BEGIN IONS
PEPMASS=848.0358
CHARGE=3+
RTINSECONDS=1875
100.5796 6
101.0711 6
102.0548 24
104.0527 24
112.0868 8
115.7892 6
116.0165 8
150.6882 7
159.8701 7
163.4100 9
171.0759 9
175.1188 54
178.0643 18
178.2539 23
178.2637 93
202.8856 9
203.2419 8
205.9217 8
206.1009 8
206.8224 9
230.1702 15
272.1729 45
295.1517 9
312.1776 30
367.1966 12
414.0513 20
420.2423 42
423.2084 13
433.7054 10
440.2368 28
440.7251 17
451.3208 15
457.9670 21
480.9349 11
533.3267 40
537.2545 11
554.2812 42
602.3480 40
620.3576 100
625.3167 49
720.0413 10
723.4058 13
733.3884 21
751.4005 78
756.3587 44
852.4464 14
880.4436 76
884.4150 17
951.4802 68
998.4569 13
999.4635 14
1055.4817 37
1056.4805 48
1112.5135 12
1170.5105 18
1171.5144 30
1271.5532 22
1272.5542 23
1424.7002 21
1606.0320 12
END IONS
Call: (tmtpro)-DISMEAC(cam)C(cam)TDGNQMANQHR, 99%
PTMs: a TMTpro tag on the N-terminus, carbamidomethylation on C7 and carbamidomethylation on C8; Chemical formula: C92[13C]7H161N31[15N]2O37S4; Monoisotopic mass: 2541.0790 Da; Matched intensity: 68%; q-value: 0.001; Protein: Fibulin-1 (Fbln1, Q08879); Location: 30-48; Taxon: Mus musculus; Observed mass: 2541.086 Da; Termini: one end was not made by the enzyme; Residues the ladder does not order: none
Explained peaks:
101.07 immonium Q
102.05 immonium E
104.05 immonium M
112.09 immonium R-NH3
175.12 y1
295.15 y2-NH3
312.18 y2
420.24 b1
423.21 y3-NH3
440.24 y3
533.33 b2
537.25 y4-NH3
554.28 y4
602.35 b3-H2O
620.36 b3
625.32 y5
723.41 a4
733.39 b4-H2O
751.40 b4
756.36 y6
852.45 a5
880.44 b5
884.42 y7
951.48 b6
998.46 y8
999.46 y8 13C
1055.48 y9
1056.48 y9 13C
1170.51 y10
1271.55 b8
1272.55 b8 13C

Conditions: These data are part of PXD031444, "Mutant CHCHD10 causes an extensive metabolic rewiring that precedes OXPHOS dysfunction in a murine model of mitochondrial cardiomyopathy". The origin of the sample is Mus musculus. Conditions of this sample: material: heart. Cleavage enzyme: trypsin. Instrument used: Orbitrap Fusion Lumos. Fragmentation used: HCD.